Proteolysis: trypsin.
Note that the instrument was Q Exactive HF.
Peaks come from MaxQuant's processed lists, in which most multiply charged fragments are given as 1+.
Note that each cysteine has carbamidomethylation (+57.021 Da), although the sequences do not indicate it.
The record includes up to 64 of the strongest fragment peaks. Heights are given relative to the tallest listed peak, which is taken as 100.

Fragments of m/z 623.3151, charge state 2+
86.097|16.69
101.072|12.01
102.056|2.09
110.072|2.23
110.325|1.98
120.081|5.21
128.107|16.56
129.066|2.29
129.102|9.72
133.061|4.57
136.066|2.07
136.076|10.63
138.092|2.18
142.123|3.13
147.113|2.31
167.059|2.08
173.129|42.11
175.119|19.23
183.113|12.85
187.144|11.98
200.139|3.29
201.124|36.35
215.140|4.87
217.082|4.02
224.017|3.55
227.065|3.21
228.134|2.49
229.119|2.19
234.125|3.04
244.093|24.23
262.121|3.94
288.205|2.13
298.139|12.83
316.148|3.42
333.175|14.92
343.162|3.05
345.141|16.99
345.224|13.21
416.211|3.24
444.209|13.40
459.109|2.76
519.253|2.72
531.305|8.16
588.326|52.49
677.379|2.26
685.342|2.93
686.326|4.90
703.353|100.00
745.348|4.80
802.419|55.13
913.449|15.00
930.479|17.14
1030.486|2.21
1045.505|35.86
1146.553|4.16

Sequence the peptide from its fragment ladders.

The neutral mass calculated from the precursor m/z 623.3151 and charge 2+ is 1244.616 Da.

Start at 19.018 (water plus a proton) and follow the y series from the C-terminus:
y1 175.119: +156.101 = R
y2 288.205: +113.086 = L/I
y3 345.224: +57.019 = G
y4 531.305: +186.081 = W
y5 588.326: +57.021 = G
y6 703.353: +115.027 = a mass that would fit D
y7 802.419: +99.066 = V
y8 930.479: +128.060 = Q
y9 1045.505: +115.026 = D
y10 1146.553: +101.048 = T
Whole peptide (MH+) minus the last y ion: 99.07 = V

Series: b; read from: N-terminus; start: a proton (1.007):
b2 201.124: +200.117 = a gap consistent with L/I + S, or T + V
b3 316.148: +115.024 = D
b4 444.209: +128.061 = Q

The steps fix VTDQV[115.027 Da]GWGLR, where a mass stands for residues that they leave open. Read L as L or I.

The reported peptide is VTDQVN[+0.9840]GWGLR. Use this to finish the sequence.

The gap of 115.027 is N[+0.9840], calculated 115.027.
Peptide mass: 1244.615 Da (calculated).

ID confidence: near certain
Ions assigned: y6 = 703.353 | y7 = 802.419 | y5 = 588.326 | a2 = 173.129 | b2 = 201.124 | y9 = 1045.505 | internal-DQ = 244.093 | y1 = 175.119 | y8 = 930.479 | internal-TDQ = 345.141 | immonium L/I = 86.097 | y8-17 = 913.449 | b4 = 444.209 | y3 = 345.224 | b2-18 = 183.113 | b3-18 = 298.139 | immonium Q = 101.072 | y4 = 531.305 | y6-17 = 686.326 | y10 = 1146.553 | internal-TD = 217.082 | b3 = 316.148 | internal-QV-28 = 200.139 | a4 = 416.211 | internal-DQV = 343.162 | internal-QV = 228.134 | y2 = 288.205